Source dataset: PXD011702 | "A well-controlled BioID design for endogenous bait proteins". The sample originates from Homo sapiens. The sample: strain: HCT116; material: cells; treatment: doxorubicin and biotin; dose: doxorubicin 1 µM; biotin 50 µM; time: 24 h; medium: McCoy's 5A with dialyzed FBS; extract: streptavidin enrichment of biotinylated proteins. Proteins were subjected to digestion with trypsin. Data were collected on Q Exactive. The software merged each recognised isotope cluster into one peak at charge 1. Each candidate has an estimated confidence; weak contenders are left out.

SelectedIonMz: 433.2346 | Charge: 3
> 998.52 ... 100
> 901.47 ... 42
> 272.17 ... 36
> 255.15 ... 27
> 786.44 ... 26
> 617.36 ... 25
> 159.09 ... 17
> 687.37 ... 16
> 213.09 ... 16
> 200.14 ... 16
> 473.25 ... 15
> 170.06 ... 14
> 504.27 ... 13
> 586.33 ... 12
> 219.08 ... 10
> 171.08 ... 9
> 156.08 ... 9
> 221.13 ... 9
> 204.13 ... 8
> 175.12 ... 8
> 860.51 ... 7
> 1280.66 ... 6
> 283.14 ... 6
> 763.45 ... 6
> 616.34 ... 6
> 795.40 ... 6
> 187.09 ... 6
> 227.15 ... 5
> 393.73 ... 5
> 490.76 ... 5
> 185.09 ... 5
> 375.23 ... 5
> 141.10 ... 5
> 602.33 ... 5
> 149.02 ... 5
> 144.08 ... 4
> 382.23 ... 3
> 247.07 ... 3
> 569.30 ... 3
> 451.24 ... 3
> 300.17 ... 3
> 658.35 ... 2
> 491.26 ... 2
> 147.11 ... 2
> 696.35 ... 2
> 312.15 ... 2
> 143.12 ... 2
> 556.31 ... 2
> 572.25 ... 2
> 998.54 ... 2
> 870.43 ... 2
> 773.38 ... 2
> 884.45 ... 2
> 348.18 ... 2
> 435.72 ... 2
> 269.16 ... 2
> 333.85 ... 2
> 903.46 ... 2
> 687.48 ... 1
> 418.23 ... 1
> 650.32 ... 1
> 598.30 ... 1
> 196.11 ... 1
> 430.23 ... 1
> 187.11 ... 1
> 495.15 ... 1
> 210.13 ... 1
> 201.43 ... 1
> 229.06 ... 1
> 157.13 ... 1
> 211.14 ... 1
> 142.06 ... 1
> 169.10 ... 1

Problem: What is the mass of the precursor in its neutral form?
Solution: Computed: 1296.682 Da. Method: (m/z − 1.00728) × 3.

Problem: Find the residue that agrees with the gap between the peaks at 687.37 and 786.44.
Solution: A difference of 99.07 is observed; it matches valine (V), residue mass 99.07.

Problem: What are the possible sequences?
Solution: WLPDVTRPEGK, probability 99%

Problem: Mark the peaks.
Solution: {"y9": 998.52, "y8": 901.47, "a2": 272.17, "y7": 786.44, "Imm-W": 159.09, "y6": 687.37, "int. PD": 213.09, "y5": 586.33, "y2": 204.13, "y7^2": 393.73, "y9-H2O^2": 490.76, "int. PD-CO": 185.09, "y5-NH3": 569.30, "y8^2": 451.24, "b2": 300.17, "y9-NH3^2": 491.26, "y1": 147.11, "int. PDV": 312.15, "y10^2": 556.31, "y8-NH3": 884.45, "y4": 430.23, "y2-NH3": 187.11, "int. LP": 211.14}

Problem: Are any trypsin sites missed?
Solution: Zero.

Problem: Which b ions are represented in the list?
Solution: b2.